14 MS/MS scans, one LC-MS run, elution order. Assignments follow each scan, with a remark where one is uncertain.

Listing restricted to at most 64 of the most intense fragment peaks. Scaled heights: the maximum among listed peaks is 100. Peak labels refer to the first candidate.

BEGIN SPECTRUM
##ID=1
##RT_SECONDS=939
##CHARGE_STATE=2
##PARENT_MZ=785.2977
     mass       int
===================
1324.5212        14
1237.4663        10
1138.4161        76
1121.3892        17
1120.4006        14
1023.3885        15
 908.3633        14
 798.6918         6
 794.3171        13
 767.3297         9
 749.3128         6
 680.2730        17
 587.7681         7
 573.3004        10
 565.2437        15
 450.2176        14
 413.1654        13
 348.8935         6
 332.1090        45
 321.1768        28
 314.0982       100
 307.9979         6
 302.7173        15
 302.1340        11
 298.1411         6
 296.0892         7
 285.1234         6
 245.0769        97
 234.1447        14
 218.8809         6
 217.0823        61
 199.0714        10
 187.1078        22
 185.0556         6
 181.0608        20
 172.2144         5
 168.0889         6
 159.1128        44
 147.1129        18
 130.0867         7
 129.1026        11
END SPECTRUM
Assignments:
- 147.1129: y1 +K
- 234.1447: y2 +S
- 321.1768: y3 +S
- 450.2176: y4 +E
- 565.2437: y5 +D
- 680.2730: y6 +D
- 794.3171: y7 +N
- 908.3633: y8 +N
- 1023.3885: y9 +D
- 1138.4161: y10 +D
- 1324.5212: y12 +SV
- 245.0769: b2 +DE
- 332.1090: b3 +S
- 129.1026: y1-H2O
- 130.0867: y1-NH3
- 1120.4006: y10-H2O
- 1121.3892: y10-NH3
- 314.0982: b3-H2O
- 413.1654: b4-H2O
- 217.0823: a2
- 159.1128: SV-CO internal
- 187.1078: SV internal
- 302.1340: SVD internal
Match: DESVDDNNDDESSK picked at isotope +1 (high, 99%)

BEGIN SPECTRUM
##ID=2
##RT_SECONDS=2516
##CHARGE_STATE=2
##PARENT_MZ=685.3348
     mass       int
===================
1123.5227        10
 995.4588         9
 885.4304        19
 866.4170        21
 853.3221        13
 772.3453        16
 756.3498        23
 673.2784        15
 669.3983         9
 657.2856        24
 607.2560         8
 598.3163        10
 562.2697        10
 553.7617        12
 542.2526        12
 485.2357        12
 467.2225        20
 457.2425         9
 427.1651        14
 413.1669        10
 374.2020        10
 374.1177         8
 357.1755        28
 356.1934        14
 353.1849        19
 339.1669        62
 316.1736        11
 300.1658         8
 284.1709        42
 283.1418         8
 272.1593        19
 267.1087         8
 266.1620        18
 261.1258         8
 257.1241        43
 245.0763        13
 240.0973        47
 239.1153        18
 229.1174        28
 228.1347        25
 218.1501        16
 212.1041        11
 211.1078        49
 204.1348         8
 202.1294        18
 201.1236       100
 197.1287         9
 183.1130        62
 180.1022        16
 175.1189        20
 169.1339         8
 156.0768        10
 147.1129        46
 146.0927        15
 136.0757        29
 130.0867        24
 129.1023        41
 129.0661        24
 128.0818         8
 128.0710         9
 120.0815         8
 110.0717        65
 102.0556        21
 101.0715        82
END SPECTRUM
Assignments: no assignments
Match: unidentified

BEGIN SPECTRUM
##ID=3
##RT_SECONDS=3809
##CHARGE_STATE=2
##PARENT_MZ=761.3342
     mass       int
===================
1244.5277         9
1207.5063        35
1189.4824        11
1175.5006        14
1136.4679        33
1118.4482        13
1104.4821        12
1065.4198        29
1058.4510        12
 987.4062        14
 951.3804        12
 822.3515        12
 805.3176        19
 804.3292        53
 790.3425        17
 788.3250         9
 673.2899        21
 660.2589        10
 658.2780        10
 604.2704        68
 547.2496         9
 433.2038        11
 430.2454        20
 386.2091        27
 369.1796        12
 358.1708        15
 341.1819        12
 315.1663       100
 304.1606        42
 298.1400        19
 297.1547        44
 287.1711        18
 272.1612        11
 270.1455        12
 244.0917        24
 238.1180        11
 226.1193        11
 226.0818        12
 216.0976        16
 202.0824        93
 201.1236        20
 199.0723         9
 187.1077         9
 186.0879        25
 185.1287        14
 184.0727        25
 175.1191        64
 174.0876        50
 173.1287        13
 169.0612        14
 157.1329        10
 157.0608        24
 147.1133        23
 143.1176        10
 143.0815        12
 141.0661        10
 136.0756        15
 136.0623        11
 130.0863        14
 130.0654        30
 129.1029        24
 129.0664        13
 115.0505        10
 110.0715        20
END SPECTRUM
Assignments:
- 175.1191: y1 +R
- 304.1606: y2 +E
- 433.2038: y3 +E
- 547.2496: y4 +N
- 604.2704: y5 +G
- 822.3515: y6 +W[Dioxidation]
- 951.3804: y7 +E
- 1065.4198: y8 +N
- 1136.4679: y9 +A
- 1207.5063: y10 +A
- 202.0824: b2 +NS
- 315.1663: b3 +L
- 386.2091: b4 +A
- 804.3292: y6-H2O
- 805.3176: y6-NH3
- 1118.4482: y9-H2O
- 1189.4824: y10-H2O
- 184.0727: b2-H2O
- 297.1547: b3-H2O
- 298.1400: b3-NH3
- 369.1796: b4-NH3
- 174.0876: a2
- 287.1711: a3
- 143.0815: AA internal
- 157.1329: LA-CO internal
- 173.1287: SL-CO internal
- 185.1287: LA internal
- 186.0879: AN internal
- 201.1236: SL internal
- 216.0976: NE-CO internal
- 226.0818: NE-H2O internal
- 244.0917: NE internal
- 272.1612: SLA internal
Match: NSLAANEW[Dioxidation]GNEER (fairly high, 85%)

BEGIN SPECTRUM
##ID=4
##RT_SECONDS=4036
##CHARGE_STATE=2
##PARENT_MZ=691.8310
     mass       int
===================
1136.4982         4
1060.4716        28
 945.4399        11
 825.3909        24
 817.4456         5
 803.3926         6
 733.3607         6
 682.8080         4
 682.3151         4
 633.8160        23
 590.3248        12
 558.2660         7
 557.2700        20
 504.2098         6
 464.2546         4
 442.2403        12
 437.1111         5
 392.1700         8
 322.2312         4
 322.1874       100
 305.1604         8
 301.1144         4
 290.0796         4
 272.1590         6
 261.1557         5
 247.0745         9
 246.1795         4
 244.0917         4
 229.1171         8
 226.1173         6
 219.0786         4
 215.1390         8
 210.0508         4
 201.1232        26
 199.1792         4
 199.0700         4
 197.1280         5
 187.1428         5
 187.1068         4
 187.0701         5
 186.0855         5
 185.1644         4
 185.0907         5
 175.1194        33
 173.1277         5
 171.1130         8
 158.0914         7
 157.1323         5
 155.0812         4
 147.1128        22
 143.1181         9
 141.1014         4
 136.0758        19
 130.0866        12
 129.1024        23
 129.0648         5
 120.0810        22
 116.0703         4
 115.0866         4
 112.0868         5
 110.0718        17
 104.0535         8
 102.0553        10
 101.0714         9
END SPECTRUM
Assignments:
- 175.1194: y1 +R
- 322.1874: y2 +F
- 825.3909: y6
- 633.8160: y10++
- 229.1171: b2 +DI
- 442.2403: b4 +GR
- 557.2700: b5 +D
- 945.4399: b8 +PQY
- 1060.4716: b9 +D
- 158.0914: y1-NH3
- 305.1604: y2-NH3
- 201.1232: a2
- 682.8080: precursor-NH3++
- 143.1181: IG-CO internal
- 171.1130: IG internal
- 226.1173: PQ internal
- 504.2098: DPQY internal
- 101.0714: Q immonium
- 112.0868: R-NH3 immonium
- 120.0810: F immonium
- 136.0758: Y immonium
Match: DIGRDPQYDFR picked at isotope +1 (high, 99%)

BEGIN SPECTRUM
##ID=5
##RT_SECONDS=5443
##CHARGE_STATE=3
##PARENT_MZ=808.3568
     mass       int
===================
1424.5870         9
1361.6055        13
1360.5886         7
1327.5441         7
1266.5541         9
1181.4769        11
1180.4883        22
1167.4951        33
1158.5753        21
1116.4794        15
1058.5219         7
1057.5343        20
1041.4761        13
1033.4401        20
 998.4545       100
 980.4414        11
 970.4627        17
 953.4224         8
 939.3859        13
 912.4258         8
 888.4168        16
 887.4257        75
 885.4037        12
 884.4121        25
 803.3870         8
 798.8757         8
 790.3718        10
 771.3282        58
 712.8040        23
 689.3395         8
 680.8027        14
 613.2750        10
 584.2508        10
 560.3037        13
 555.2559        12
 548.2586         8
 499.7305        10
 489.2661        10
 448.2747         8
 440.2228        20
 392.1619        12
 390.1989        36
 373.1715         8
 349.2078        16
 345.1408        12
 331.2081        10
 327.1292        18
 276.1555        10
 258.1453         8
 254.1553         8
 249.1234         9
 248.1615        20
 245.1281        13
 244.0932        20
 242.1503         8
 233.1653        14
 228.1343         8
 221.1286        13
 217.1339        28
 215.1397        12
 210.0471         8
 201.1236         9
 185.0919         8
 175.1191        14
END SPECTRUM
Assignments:
- 276.1555: y2 +EK
- 390.1989: y3 +N
- 489.2661: y4 +V
- 560.3037: y5 +A
- 689.3395: y6 +E
- 803.3870: y7 +N
- 1033.4401: y9 +DD
- 1180.4883: y10 +M[Oxidation]
- 1327.5441: y11 +F
- 1424.5870: y12 +P
- 712.8040: y12++
- 440.2228: b4
- 555.2559: b5 +D
- 771.3282: b7 +TD
- 884.4121: b8 +L
- 998.4545: b9 +N
- 499.7305: b9++
- 548.2586: b10++ +P
- 258.1453: y2-H2O
- 373.1715: y3-NH3
- 1116.4794: y10-CH4SO
- 680.8027: y12-CH4SO++
- 980.4414: b9-H2O
- 613.2750: b11-NH3++
- 970.4627: a9
- 217.1339: PF-CO internal
- 228.1343: LN internal
- 244.0932: NE internal
- 245.1281: PF internal
- 392.1619: PFM[Oxidation] internal
Match: RPADDTDLNPFM[Oxidation]DDNEAVNEK picked at isotope +1 (high, 99%)

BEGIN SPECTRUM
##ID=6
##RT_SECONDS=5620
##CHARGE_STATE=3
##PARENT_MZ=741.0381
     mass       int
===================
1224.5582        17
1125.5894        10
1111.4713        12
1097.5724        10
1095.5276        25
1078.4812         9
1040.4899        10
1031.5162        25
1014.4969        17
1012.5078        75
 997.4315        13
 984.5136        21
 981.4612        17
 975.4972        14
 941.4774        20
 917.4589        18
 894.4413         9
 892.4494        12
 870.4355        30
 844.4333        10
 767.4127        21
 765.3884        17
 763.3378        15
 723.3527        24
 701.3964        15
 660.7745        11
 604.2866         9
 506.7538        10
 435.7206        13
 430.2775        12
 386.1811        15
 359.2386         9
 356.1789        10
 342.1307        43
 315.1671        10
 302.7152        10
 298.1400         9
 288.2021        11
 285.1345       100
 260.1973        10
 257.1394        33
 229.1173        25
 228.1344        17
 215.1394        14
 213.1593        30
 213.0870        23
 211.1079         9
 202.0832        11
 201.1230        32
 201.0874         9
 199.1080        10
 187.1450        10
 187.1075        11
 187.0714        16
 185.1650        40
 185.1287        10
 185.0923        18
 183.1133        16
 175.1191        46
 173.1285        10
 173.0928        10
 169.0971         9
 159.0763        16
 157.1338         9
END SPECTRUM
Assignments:
- 175.1191: y1 +R
- 288.2021: y2 +L
- 359.2386: y3 +A
- 430.2775: y4 +A
- 765.3884: y7 +TSM[Oxidation]
- 894.4413: y8 +E
- 981.4612: y9 +S
- 1095.5276: y10 +N
- 257.1394: b4++
- 870.4355: b7 +LED
- 435.7206: b7++
- 941.4774: b8 +A
- 1012.5078: b9 +A
- 506.7538: b9++
- 1125.5894: b10 +I
- 701.3964: y7-CH4SO
- 1031.5162: y10-CH4SO
- 1078.4812: y10-NH3
- 1014.4969: b19-H2O++
- 984.5136: a9
- 315.1671: INS internal
Match: LRQDLEDAAINSETSM[Oxidation]AALR picked at isotope +1 (high, 99%)

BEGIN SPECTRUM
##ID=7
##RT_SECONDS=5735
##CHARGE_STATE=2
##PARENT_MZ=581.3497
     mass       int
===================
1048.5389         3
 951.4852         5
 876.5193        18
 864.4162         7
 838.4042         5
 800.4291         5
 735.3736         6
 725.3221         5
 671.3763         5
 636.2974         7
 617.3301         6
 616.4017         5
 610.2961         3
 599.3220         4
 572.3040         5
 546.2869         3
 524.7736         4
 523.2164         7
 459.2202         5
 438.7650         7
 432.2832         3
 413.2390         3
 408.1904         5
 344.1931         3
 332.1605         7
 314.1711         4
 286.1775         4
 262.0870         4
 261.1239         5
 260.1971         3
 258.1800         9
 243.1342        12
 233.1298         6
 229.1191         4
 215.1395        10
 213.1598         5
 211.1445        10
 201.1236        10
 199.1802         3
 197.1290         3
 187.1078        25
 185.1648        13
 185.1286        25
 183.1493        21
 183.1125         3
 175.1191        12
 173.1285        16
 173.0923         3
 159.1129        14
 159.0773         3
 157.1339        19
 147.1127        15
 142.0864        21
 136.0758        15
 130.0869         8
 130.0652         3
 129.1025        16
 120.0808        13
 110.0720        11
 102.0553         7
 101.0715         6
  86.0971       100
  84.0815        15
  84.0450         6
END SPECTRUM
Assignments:
- 147.1127: y1 +K
- 260.1971: y2 +I
- 432.2832: y4 +TA
- 616.4017: y6 +AL
- 876.5193: y8 +PY
- 438.7650: y8++
- 286.1775: b2 +K[Carboxymethyl]V
- 546.2869: b4 +PY
- 617.3301: b5 +A
- 129.1025: y1-H2O
- 130.0869: y1-NH3
- 599.3220: b5-H2O
- 159.1129: a1
- 258.1800: a2
- 332.1605: PYA internal
- 84.0815: K-NH3 immonium
- 86.0971: L/I immonium
- 136.0758: Y immonium
Match: K[Carboxymethyl]VPYALTAIK (medium, 75%)

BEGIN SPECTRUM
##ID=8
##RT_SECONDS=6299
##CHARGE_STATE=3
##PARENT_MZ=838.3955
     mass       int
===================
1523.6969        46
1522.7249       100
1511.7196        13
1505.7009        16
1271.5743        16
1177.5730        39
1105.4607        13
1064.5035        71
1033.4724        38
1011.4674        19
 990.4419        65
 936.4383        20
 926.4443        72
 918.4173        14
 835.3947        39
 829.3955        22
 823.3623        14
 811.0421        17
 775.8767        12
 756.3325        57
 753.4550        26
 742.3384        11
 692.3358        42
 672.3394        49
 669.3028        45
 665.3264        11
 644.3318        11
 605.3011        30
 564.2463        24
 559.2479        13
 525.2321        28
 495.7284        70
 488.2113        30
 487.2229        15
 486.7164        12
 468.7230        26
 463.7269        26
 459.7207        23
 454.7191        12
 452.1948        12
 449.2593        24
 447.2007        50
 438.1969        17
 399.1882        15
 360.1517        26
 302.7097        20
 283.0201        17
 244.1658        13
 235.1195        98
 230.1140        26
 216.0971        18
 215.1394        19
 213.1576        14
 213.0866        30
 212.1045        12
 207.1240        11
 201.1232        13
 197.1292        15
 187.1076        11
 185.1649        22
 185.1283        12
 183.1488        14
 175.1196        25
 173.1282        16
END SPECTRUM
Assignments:
- 175.1196: y1 +R
- 669.3028: y5
- 756.3325: y6 +S
- 447.2007: y7++ +H
- 990.4419: y8 +P
- 495.7284: y8++
- 1105.4607: y9 +D
- 488.2113: b4
- 559.2479: b5 +A
- 672.3394: b6 +L
- 835.3947: b7 +Y
- 936.4383: b8 +T
- 468.7230: b8++
- 1064.5035: b9 +Q
- 1177.5730: b10 +I
- 1522.7249: b13 +MVD
- 605.3011: y5-CH4SO
- 692.3358: y6-CH4SO
- 829.3955: y7-CH4SO
- 438.1969: y7-H2O++
- 926.4443: y8-CH4SO
- 463.7269: y8-CH4SO++
- 486.7164: y8-H2O++
- 487.2229: y8-NH3++
- 918.4173: b8-H2O
- 459.7207: b8-H2O++
- 1505.7009: b13-NH3
- 644.3318: a6
- 185.1283: AL internal
- 207.1240: PH-CO internal
- 212.1045: TQ-H2O internal
- 213.0866: DP internal
- 230.1140: TQ internal
- 235.1195: PH internal
Match: RTDDALYTQIMVDPHSPSM[Oxidation]YR picked at isotope +1 (fairly high, 85%); else RTDDALYTQIMVDPHSP[Oxidation]SMYR picked at isotope +1 (very low, 15%)
Too few site-determining ions to place the modification firmly.

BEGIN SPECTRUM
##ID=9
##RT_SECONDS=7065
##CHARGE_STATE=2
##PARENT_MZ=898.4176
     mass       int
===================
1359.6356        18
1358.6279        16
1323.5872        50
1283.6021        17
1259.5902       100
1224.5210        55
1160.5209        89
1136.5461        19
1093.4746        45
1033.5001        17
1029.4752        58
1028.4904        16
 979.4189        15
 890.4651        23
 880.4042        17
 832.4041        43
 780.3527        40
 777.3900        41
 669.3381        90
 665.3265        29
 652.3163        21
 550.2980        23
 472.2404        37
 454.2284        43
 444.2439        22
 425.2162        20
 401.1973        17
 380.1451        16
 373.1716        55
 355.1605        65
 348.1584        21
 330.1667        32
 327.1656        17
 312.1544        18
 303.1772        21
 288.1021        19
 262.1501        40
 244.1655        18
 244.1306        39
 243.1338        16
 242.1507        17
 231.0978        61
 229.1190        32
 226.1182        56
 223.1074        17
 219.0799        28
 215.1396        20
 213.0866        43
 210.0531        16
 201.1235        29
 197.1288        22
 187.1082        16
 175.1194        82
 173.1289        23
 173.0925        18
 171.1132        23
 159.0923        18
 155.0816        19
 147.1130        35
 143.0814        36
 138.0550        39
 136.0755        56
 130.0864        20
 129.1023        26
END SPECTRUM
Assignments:
- 175.1194: y1 +R
- 262.1501: y2 +S
- 425.2162: y3 +Y
- 669.3381: y5 +PF
- 832.4041: y6 +Y
- 979.4189: y7 +M[Oxidation]
- 1093.4746: y8 +N
- 1224.5210: y9 +M
- 1323.5872: y10 +V
- 143.0814: b2 +AA
- 244.1306: b3 +T
- 373.1716: b4 +E
- 472.2404: b5 +V
- 652.3163: y5-NH3
- 1029.4752: y8-CH4SO
- 1160.5209: y9-CH4SO
- 1259.5902: y10-CH4SO
- 226.1182: b3-H2O
- 355.1605: b4-H2O
- 454.2284: b5-H2O
- 444.2439: a5
- 155.0816: AT-H2O internal
- 173.0925: AT internal
- 201.1235: EV-CO internal
- 213.0866: TE-H2O internal
- 229.1190: EV internal
- 231.0978: TE internal
- 312.1544: TEV-H2O internal
- 330.1667: TEV internal
- 136.0755: Y immonium
Match: AATEVVMNM[Oxidation]YPFYSR picked at isotope +1 (high, 99%)

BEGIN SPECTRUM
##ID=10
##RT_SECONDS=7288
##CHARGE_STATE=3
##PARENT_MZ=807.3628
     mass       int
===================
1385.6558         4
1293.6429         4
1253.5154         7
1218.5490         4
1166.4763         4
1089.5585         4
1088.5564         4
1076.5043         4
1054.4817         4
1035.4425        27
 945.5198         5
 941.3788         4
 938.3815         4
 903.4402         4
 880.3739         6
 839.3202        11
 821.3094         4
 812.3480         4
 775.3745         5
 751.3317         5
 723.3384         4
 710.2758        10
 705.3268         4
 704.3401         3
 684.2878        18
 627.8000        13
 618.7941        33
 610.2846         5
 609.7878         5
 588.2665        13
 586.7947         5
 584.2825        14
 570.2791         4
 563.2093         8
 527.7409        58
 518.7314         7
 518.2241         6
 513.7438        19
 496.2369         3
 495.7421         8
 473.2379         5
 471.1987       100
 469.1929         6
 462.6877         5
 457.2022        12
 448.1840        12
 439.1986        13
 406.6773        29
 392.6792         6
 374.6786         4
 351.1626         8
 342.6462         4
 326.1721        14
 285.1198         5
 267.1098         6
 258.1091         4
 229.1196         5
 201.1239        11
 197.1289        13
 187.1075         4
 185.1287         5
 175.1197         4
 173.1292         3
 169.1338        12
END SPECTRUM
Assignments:
- 285.1198: y2 +EH
- 448.1840: y3 +Y
- 563.2093: y4 +D
- 710.2758: y5 +F
- 839.3202: y6 +E
- 938.3815: y7 +V
- 1035.4425: y8 +P
- 518.2241: y8++
- 1166.4763: y9 +M
- 1253.5154: y10 +S
- 684.2878: b5
- 342.6462: b5++
- 812.3480: b6 +Q
- 406.6773: b6++
- 471.1987: b7++ +E
- 1054.4817: b8 +L
- 527.7409: b8++
- 584.2825: b9++ +L
- 627.8000: b10++ +S
- 267.1098: y2-H2O
- 821.3094: y6-H2O
- 462.6877: b7-NH3++
- 518.7314: b8-H2O++
- 618.7941: b10-H2O++
- 169.1338: PV-CO internal
- 173.1292: LS-CO internal
- 197.1289: PV internal
- 201.1239: LS internal
- 229.1196: VE internal
- 258.1091: QE internal
- 326.1721: PVE internal
- 473.2379: PVEF internal
- 588.2665: PVEFD internal
- 751.3317: PVEFDY internal
Match: M[Oxidation]NREHQELLSMPVEFDYEH (fairly high, 95%)

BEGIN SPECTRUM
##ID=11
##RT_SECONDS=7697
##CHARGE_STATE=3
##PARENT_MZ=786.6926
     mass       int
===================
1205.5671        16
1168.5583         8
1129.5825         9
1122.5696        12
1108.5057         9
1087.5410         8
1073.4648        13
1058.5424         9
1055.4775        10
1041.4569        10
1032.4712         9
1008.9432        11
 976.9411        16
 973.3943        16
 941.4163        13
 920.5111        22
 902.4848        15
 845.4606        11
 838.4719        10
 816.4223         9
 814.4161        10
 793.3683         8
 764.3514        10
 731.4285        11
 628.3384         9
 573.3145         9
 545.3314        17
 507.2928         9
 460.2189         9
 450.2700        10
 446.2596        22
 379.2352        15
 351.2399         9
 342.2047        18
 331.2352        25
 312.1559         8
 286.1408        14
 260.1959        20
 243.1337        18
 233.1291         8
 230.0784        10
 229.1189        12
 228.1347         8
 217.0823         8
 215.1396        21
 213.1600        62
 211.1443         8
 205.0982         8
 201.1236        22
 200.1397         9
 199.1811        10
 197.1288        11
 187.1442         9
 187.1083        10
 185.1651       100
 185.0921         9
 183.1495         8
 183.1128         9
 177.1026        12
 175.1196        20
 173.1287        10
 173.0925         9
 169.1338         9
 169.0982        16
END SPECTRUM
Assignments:
- 260.1959: y2 +LK
- 331.2352: y3 +A
- 446.2596: y4 +D
- 545.3314: y5 +V
- 731.4285: y7 +SV
- 845.4606: y8 +N
- 1008.9432: y19++
- 1073.4648: y20++ +E
- 213.1600: b2 +VL
- 342.2047: b3 +E
- 976.9411: y19-CH4SO++
- 1041.4569: y20-CH4SO++
- 185.1651: a2
- 228.1347: GGL internal
- 286.1408: VDA internal
Match: VLEAGGLDC[Carbamidomethyl]DM[Oxidation]ENANSVVDALK with a sodium ion in place of a proton (+21.982 Da) (unlocalised) (low, 40%)

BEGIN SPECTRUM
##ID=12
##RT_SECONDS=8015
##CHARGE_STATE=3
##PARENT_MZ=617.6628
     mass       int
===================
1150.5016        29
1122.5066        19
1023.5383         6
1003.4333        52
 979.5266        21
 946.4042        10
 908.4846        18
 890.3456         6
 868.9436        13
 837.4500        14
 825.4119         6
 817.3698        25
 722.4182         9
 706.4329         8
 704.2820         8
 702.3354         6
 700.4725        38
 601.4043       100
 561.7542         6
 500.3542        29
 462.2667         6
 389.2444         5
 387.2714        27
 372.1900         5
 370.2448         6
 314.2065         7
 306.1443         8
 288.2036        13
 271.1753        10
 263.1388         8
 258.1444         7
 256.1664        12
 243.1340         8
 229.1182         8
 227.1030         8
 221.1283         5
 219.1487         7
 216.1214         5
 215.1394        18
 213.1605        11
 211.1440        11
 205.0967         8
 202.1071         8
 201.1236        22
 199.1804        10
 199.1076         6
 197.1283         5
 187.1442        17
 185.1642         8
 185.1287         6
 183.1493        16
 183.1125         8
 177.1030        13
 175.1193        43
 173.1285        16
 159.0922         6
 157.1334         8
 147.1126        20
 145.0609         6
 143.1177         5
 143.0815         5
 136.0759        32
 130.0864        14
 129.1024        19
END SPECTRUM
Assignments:
- 175.1193: y1 +R
- 288.2036: y2 +L
- 387.2714: y3 +V
- 500.3542: y4 +L
- 601.4043: y5 +T
- 700.4725: y6 +V
- 868.9436: y15++
- 201.1236: b2 +IS
- 702.3354: b6
- 817.3698: b7 +D
- 946.4042: b8 +E
- 1003.4333: b9 +G
- 1150.5016: b10 +F
- 271.1753: y2-NH3
- 370.2448: y3-NH3
- 183.1125: b2-H2O
- 173.1285: a2
- 1122.5066: a10
- 177.1030: GF-CO internal
- 185.1642: LV-CO internal
- 187.1442: TL-CO internal
- 197.1283: TL-H2O internal
- 205.0967: GF internal
- 213.1605: LV internal
- 215.1394: TL internal
- 314.2065: VTL internal
Match: ISERTDDEGFVTLVLR picked at isotope +1 (high, 99%)

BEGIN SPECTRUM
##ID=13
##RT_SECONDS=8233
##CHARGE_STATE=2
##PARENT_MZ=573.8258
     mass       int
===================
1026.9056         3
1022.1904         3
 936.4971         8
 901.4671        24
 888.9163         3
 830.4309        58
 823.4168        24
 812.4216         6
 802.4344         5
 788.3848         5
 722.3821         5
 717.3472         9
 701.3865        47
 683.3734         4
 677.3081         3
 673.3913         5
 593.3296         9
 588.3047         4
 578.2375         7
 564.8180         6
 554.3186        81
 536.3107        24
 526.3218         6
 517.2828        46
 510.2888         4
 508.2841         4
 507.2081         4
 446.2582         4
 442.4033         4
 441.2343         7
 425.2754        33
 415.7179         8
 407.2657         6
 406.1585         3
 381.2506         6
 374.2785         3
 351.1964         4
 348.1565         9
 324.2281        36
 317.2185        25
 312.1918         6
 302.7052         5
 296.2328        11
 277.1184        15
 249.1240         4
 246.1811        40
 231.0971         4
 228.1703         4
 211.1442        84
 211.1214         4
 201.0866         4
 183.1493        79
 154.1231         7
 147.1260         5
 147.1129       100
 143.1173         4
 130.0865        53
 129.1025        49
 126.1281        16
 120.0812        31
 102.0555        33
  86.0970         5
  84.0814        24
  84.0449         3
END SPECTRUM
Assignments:
- 147.1129: y1 +K
- 246.1811: y2 +V
- 446.2582: y4 +P[Oxidation]S
- 593.3296: y5 +F
- 441.2343: b3 +HFR
- 554.3186: b4 +L
- 701.3865: b5 +F
- 351.1964: b5++
- 901.4671: b7 +P[Oxidation]S
- 129.1025: y1-H2O
- 130.0865: y1-NH3
- 228.1703: y2-H2O
- 536.3107: b4-H2O
- 683.3734: b5-H2O
- 526.3218: a4
- 673.3913: a5
- 564.8180: precursor-H2O++
- 348.1565: FP[Oxidation]S internal
- 84.0814: K-NH3 immonium
- 86.0970: L/I immonium
- 120.0812: F immonium
Match: HFRLFP[Oxidation]SVK (medium, 65%)

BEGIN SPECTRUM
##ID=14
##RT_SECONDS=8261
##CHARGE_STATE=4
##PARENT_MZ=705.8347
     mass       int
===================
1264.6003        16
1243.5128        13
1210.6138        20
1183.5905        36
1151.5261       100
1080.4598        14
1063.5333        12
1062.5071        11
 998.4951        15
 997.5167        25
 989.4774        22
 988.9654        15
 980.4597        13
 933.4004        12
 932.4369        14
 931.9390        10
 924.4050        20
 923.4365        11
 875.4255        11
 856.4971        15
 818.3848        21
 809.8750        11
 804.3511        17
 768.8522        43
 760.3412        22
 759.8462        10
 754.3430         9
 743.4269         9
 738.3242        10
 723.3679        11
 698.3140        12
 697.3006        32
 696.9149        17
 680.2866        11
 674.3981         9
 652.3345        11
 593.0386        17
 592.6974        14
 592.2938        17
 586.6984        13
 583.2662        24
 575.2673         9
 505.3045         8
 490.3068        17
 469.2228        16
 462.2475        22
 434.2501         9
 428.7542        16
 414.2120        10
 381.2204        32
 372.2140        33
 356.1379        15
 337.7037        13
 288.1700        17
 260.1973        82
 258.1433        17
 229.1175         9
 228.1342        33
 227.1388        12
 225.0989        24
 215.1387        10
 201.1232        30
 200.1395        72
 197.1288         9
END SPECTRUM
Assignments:
- 768.8522: y13++
- 818.3848: y14++ +V
- 931.9390: y16++ +NI
- 988.9654: y17++ +N
- 1062.5071: y18++ +F
- 225.0989: b2 +HS
- 356.1379: b3 +M
- 469.2228: b4 +L
- 583.2662: b5 +N
- 697.3006: b6 +N
- 258.1433: y2-NH3
- 759.8462: y13-H2O++
- 760.3412: y13-NH3++
- 809.8750: y14-NH3++
- 923.4365: y16-NH3++
- 980.4597: y17-NH3++
- 680.2866: b6-NH3
- 932.4369: y16++ iso1
Match: HSMLNNFNNIVPQQLNEVENTAQK plus a calcium ion in place of two protons (+37.947 Da), site not determined (low, 40%)

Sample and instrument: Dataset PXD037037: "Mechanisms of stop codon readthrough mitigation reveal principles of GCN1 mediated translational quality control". Species listed for the study: Caenorhabditis elegans and Homo sapiens. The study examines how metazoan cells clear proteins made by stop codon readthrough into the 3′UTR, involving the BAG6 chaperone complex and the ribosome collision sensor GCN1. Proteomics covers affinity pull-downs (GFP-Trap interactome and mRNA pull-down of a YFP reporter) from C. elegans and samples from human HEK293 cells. Cleavage enzyme: trypsin. How were the spectra acquired? On Q Exactive HF, using HCD.